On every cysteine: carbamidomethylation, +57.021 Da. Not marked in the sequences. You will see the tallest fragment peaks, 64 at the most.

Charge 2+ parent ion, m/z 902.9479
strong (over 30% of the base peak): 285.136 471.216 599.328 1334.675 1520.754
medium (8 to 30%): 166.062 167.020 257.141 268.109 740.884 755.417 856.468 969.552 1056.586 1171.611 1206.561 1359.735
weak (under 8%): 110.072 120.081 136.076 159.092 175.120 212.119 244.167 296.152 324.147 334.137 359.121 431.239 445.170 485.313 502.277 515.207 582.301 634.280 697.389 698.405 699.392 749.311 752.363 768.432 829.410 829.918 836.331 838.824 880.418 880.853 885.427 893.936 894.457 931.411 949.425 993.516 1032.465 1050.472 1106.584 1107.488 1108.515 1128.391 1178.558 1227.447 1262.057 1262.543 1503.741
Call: FHWYDSLTGVPAQQR (very strong, 99%)
Mods: none; Molecular formula: C83H117N23O23; Calculated monoisotopic mass: 1803.8693 Da; Mass error: +6.6 ppm; Species: Homo sapiens; Measured neutral mass: 1803.881 Da
Assignments: 110.072: H immonium | 120.081: F immonium | 136.076: Y immonium | 159.092: W immonium | 175.120: y1 | 257.141: a2 | 285.136: b2 | 296.152: int. HW-28 | 324.147: int. HW | 431.239: y3 | 471.216: b3 | 502.277: y4 | 582.301: y5-17 | 599.328: y5 | 634.280: b4 | 749.311: b5 | 752.363: y13-17^2+ | 755.417: y7 | 829.410: y14^2+ | 829.918: y14^2+ M+1 | 856.468: y8 | 893.936: precursor-18^2+ | 931.411: b7-18 | 949.425: b7 | 969.552: y9 | 1032.465: b8-18 | 1050.472: b8 | 1056.586: y10 | 1107.488: b9 | 1171.611: y11 | 1206.561: b10 | 1334.675: y12 | 1503.741: y13-17 | 1520.754: y13

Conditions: The sample was sourced from Homo sapiens. The technique used to fragment the peptides was HCD.